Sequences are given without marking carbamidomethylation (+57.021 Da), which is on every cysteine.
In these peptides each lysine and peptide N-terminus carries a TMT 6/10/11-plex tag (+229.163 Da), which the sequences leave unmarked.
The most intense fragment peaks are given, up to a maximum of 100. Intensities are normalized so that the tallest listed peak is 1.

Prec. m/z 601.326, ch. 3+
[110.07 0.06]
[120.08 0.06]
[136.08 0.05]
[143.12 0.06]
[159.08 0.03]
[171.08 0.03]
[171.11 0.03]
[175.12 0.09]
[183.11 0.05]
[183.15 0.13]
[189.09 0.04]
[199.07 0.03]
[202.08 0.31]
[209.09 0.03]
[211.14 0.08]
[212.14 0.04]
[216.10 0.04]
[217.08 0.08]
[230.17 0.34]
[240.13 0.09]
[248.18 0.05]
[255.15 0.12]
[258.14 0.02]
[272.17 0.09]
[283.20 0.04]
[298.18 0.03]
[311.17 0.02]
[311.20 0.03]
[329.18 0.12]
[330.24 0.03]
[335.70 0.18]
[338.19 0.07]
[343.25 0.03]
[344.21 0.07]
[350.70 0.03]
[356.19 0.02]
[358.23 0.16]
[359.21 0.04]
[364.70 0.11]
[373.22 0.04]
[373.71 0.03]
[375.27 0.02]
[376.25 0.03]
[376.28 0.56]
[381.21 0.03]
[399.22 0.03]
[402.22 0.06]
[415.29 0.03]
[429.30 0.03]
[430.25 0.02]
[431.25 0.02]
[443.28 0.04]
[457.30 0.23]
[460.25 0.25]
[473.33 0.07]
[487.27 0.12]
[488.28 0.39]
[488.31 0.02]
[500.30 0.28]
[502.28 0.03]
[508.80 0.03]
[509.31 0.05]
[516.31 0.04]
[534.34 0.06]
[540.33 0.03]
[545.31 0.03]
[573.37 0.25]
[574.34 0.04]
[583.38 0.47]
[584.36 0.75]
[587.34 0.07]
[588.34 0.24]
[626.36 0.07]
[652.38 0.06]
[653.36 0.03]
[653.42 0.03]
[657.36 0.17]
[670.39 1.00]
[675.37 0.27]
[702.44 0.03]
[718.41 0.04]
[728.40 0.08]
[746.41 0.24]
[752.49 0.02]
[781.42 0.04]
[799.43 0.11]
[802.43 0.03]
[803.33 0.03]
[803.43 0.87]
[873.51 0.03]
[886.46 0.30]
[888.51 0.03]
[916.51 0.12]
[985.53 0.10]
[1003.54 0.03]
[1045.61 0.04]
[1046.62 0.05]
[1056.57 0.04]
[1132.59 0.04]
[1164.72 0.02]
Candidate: QVMSAGLSEPLSTPR
Assignment confidence: 99%
PTMs: only the fixed ones | Explained intensity: 55% | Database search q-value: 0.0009 | Neutral mass: 1800.956 Da | Residues whose order the peaks leave open: P10-L11
Peak identities:
y6: 670.39
b6: 803.43
intact tag: 230.17
y8: 886.46
b4: 675.37
y4: 460.25
b5: 746.41
b3: 588.34
b2: 457.30
y6²⁺: 335.70
b4-H2O: 657.36
b1: 358.23
PL-CO internal: 183.15
y2-NH3: 255.15
SAGL internal: 329.18
b7: 916.51
y7: 799.43
b8-H2O: 985.53
y1: 175.12
GLS-H2O internal: 240.13
y2: 272.17
PL internal: 211.14
b5-H2O: 728.40
SE internal: 217.08
y6-H2O: 652.38
GL-CO internal: 143.12
a5: 718.41
y10: 1056.57
ST internal: 189.09
y7-H2O: 781.42
b9: 1132.59
y3: 373.22
SAG internal: 216.10
GL internal: 171.11
SE-H2O internal: 199.07
a1: 330.24
PLS internal: 298.18
b8: 1003.54
a2: 429.30
y6-NH3: 653.36
ST-H2O internal: 171.08
a7: 888.51
PLST internal: 399.22
SA internal: 159.08
y3-NH3: 356.19
GLS internal: 258.14

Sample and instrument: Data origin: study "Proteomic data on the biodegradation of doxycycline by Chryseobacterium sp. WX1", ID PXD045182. The sample was sourced from Chryseobacterium sp. P567. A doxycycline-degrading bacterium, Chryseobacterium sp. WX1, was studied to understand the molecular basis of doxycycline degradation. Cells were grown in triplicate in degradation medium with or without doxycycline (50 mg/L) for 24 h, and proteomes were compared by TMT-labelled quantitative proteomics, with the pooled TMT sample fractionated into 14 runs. Sample details: strain: WX1; material: cells; time: 24 h; medium: doxycycline degradation medium. Proteins were digested with trypsin. Mass spectrometer Orbitrap Exploris 480, fragmentation HCD.